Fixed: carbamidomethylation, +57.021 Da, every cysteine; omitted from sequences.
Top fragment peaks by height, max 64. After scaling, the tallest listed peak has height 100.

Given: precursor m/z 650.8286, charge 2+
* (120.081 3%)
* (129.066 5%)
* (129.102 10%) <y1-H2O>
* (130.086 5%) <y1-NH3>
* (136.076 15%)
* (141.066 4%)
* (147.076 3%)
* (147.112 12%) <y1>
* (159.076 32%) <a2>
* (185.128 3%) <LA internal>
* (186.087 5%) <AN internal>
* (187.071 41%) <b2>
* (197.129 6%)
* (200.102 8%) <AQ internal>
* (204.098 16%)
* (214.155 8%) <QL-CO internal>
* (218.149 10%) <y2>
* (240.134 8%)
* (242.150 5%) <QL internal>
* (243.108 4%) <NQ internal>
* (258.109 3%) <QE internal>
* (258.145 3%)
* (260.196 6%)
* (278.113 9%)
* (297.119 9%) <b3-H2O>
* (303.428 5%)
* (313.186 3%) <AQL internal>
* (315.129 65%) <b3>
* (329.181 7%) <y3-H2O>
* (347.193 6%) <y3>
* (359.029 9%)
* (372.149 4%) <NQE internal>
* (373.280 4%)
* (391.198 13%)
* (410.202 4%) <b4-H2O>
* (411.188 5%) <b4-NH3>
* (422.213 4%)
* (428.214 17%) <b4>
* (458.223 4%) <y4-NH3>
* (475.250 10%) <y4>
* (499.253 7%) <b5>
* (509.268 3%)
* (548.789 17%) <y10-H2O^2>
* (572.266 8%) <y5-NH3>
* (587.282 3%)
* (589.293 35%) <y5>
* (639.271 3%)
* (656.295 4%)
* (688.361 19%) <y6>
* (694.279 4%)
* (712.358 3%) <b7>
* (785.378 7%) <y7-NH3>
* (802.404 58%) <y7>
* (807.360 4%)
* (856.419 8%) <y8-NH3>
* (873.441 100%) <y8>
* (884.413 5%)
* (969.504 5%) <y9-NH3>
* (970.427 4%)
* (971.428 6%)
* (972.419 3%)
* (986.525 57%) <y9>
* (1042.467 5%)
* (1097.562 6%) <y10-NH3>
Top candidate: DAQLANVNQEAK (0.99)
Modified residues: none | Molecular formula: C53H89N17O21 | Intensity explained: 79% | Cleavages seen: 10 of 11 | Order not fixed by the main ion series: D1-A2

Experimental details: The protein sample was treated with trypsin for digestion. Method used for fragmentation: HCD.